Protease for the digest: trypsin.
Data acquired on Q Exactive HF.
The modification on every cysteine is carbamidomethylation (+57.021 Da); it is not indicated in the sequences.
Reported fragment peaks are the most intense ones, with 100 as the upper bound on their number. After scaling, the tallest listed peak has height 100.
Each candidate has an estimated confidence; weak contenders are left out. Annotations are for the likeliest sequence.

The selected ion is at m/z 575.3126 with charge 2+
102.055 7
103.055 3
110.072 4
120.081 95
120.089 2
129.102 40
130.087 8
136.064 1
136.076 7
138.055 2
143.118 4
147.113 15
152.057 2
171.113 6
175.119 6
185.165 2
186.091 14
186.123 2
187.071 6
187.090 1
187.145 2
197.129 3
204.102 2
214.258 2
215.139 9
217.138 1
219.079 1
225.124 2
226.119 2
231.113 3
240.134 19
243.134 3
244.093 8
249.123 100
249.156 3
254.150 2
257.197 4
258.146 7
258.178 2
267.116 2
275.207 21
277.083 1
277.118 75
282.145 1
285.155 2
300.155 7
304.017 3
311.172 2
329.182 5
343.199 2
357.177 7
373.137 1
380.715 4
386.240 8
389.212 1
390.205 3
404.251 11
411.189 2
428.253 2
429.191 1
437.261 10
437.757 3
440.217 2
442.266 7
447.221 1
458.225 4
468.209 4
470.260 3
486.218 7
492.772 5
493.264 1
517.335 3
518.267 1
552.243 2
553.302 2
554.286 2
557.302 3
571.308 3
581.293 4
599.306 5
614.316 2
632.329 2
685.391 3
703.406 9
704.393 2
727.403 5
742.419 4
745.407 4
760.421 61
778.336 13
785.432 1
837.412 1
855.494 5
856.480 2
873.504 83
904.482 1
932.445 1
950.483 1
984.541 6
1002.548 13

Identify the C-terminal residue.
Lysine (K).

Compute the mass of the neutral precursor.
Result 1148.611 Da; calc: (m/z − 1.00728) × 2.

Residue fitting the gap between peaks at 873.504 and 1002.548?
The gap comes to 129.044. The residue that fits is glutamate (E), residue mass 129.043.

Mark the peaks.
147.113 → y1
275.207 → y2
404.251 → y3
517.335 → y4
703.406 → y6
760.421 → y7
380.715 → y7^2
873.504 → y8
437.261 → y8^2
1002.548 → y9
277.118 → b2
390.205 → b3
447.221 → b4
129.102 → y1-H2O
130.087 → y1-NH3
257.197 → y2-H2O
386.240 → y3-H2O
685.391 → y6-H2O
343.199 → y6-H2O^2
855.494 → y8-H2O
856.480 → y8-NH3
428.253 → y8-H2O^2
984.541 → y9-H2O
492.772 → y9-H2O^2
493.264 → y9-NH3^2
249.123 → a2
143.118 → int. LG-CO
171.113 → int. LG
187.071 → int. GE
215.139 → int. EL-CO
225.124 → int. EL-H2O
240.134 → int. EK-H2O
243.134 → int. EL
244.093 → int. GEG
258.146 → int. EK
282.145 → int. ELG-H2O
300.155 → int. ELG
357.177 → int. LGEG
102.055 → immonium E
120.081 → immonium F

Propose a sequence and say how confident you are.
FELGEGIEKK
ID confidence: 0.99

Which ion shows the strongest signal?
The m/z 249.123 peak is a2, meaning the first 2 residues (FE), charge 1+, minus CO.